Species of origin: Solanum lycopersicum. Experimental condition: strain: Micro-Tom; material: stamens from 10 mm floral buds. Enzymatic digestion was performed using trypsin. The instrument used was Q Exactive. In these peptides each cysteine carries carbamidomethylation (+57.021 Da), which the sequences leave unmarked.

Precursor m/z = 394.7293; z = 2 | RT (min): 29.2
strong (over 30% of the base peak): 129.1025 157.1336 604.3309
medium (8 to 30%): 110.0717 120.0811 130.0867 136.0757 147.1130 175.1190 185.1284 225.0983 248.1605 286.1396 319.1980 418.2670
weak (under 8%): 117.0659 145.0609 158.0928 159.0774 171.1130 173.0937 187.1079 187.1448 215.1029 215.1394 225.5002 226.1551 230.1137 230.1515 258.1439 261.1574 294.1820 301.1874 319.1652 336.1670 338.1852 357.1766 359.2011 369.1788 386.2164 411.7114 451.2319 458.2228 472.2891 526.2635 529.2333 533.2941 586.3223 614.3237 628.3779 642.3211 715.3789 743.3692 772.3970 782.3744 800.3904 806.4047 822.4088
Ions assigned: 147.1130 y1; 248.1605 y2; 319.1980 y3; 418.2670 y4; 533.2941 y5; 604.3309 y6; 185.1284 b2; 129.1025 y1-H2O; 130.0867 y1-NH3; 230.1515 y2-H2O; 301.1874 y3-H2O; 258.1439 y5-H2O++; 586.3223 y6-H2O; 157.1336 a2; 386.2164 prec-NH3++; 171.1130 internal-VA; 173.0937 internal-AT; 187.1079 internal-DV-CO; 215.1029 internal-DV; 286.1396 internal-ADV; 357.1766 internal-ADVA
Sequence: AIADVATK
Chance of being right: 0.99
Next best: n/a
Formula: C34H61N9O12 | Monoisotopic mass: 787.4440 Da | Bonds covered: 6 of 7 | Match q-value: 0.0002 | Precursor neutral mass: 787.444 Da | Order not fixed by the main ion series: A1-I2